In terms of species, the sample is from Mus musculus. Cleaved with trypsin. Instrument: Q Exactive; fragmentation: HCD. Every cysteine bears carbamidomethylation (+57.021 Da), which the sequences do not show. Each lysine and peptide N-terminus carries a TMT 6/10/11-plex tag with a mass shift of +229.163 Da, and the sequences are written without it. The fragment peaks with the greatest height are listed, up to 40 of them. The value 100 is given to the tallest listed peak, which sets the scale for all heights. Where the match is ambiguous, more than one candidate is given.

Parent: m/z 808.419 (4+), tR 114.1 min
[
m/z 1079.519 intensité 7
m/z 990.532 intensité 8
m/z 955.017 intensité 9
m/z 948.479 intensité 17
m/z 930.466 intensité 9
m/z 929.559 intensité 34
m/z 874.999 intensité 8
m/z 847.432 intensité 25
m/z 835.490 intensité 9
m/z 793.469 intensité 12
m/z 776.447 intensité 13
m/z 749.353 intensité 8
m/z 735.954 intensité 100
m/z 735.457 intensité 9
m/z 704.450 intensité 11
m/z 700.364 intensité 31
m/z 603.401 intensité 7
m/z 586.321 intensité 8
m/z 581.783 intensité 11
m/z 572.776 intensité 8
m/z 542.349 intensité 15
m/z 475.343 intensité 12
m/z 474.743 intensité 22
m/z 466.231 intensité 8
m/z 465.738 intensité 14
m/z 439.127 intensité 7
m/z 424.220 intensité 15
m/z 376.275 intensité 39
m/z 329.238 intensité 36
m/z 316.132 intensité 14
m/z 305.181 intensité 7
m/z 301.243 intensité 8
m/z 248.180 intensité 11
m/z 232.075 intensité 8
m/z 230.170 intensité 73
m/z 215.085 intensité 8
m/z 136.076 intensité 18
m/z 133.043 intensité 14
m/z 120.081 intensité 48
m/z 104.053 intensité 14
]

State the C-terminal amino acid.
Lysine [K].

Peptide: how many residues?
It contains 22 residues.

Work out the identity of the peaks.
y1 +K (376.275); y2 +V (475.343); y3 +Q (603.401); y4 +T (704.450); y6 +PQ (929.559); y9^2 +PSK (735.954); y10^2 +D (793.469); y11^2 +Y (874.999); y12^2 +C (955.017); y13^2 +A (990.532); b1 +V (329.238); b3 +PC (586.321); b4 +N (700.364); b5 +F (847.432); b6 +T (948.479); b7 +M (1079.519); b6-18 (930.466); a1 (301.243); internal AC (232.075); internal CYD (439.127); internal PSK (542.349); imm. M (104.053); imm. F (120.081); imm. C(cam) (133.043); imm. Y (136.076); cleaved tag (230.170)

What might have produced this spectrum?
VPCNFTMTAACYDPSKPQTQVK (secure, 99%)